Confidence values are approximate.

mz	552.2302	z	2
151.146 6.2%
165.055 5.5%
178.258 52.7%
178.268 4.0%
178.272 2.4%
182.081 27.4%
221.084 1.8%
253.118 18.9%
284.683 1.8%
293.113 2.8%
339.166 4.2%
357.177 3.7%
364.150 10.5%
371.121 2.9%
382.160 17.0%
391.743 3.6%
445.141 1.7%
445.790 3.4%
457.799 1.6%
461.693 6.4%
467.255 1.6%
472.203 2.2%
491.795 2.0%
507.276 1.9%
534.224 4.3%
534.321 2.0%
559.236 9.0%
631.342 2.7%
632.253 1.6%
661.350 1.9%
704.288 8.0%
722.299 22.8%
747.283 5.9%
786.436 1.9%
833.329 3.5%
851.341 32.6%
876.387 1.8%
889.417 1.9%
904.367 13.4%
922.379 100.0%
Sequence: EVQDSYEAY - very high
Formula: C48H66N10O20; Error: +0.3 ppm; Bond coverage: 6 of 8; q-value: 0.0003; Species: Homo sapiens; Neutral mass: 1102.446 Da; Order taken from the database: E1-Q3
Assigned peaks:
* 182.081 = y1
* 253.118 = y2
* 293.113 = internal YE
* 339.166 = b3-H2O
* 357.177 = b3
* 364.150 = y3-H2O
* 382.160 = y3
* 472.203 = b4
* 559.236 = b5
* 632.253 = y5
* 704.288 = b6-H2O
* 722.299 = b6
* 747.283 = y6
* 833.329 = b7-H2O
* 851.341 = b7
* 904.367 = b8-H2O
* 922.379 = b8

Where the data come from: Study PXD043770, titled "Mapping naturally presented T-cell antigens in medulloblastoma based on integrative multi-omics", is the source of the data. The analysed material came from Homo sapiens. Conditions of this sample: material: brain tumor tissue; clinical group: medulloblastoma; extract: HLA class I immunoprecipitation (W6/32). Was there a digestion step? No, the peptides were measured without protease treatment. Spectra were acquired by CID fragmentation; the instrument was Orbitrap Fusion Lumos.